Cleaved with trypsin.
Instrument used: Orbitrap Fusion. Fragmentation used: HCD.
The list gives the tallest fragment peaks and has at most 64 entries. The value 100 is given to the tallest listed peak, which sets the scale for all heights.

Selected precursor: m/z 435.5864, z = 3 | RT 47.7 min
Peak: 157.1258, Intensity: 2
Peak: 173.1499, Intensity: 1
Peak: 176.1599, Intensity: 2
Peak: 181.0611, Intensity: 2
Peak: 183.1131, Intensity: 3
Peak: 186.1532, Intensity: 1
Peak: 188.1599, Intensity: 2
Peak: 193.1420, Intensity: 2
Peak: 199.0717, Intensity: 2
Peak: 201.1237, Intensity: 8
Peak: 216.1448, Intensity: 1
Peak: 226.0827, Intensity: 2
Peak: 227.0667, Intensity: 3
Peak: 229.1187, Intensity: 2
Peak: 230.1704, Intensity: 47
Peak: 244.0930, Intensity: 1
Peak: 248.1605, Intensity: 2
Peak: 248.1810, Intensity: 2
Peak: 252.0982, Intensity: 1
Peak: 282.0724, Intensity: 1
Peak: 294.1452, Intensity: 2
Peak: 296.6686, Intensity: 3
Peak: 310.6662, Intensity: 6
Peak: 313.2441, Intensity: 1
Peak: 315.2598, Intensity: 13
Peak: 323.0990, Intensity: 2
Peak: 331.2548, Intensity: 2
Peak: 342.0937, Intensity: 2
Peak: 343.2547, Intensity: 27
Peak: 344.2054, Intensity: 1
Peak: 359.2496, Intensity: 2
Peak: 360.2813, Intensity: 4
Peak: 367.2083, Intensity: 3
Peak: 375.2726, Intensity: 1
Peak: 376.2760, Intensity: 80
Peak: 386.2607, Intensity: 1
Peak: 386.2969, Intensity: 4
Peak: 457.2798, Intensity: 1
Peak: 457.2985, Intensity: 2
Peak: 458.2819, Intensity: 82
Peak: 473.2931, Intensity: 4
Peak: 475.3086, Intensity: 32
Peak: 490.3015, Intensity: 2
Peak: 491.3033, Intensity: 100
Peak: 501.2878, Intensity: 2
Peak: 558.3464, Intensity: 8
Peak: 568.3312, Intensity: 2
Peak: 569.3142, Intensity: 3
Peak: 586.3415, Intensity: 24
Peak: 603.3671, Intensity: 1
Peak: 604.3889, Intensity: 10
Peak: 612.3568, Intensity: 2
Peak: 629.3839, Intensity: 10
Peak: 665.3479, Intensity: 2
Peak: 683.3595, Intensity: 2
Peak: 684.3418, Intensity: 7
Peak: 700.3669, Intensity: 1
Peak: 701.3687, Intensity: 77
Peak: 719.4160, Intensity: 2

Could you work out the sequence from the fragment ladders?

A precursor at m/z 435.5864 with charge 3+ means a neutral mass of 1303.737 Da.

y ladder as read from the C-terminus, with water plus a proton (19.018) as the base:
y1 376.2760: +357.2582 = K(+229.16)
y2 491.3033: +115.0273 = D
y3 604.3889: +113.0856 = L/I
y4 719.4160: +115.0271 = D
From: last y ion; to: whole peptide (MH+); difference: 585.33 = an unresolved gap

b fragments, read from the N-terminus, starting with one proton (1.007):
b1 343.2547: +342.2474 = L/I with the terminal +229.16
b2 458.2819: +115.0272 = D
b3 586.3415: +128.0596 = Q
b4 701.3687: +115.0272 = D
Gap between the last b ion and the whole peptide (MH+, less water): 585.37 = an unresolved gap

The peptide [+229.1629]-LDQDLDK[+229.1629] is the match, with a theoretical mass of 1303.739 Da. The mass differences alone cannot distinguish L from I.

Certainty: 99%
Labelled peaks:
* 376.28 = y1
* 491.30 = y2
* 604.39 = y3
* 719.42 = y4
* 343.25 = b1
* 458.28 = b2
* 586.34 = b3
* 701.37 = b4
* 359.25 = y1-NH3
* 473.29 = y2-H2O
* 568.33 = b3-H2O
* 569.31 = b3-NH3
* 683.36 = b4-H2O
* 684.34 = b4-NH3
* 315.26 = a1
* 558.35 = a3
* 201.12 = int. DL-CO
* 229.12 = int. DL
* 244.09 = int. DQ
* 230.17 = intact tag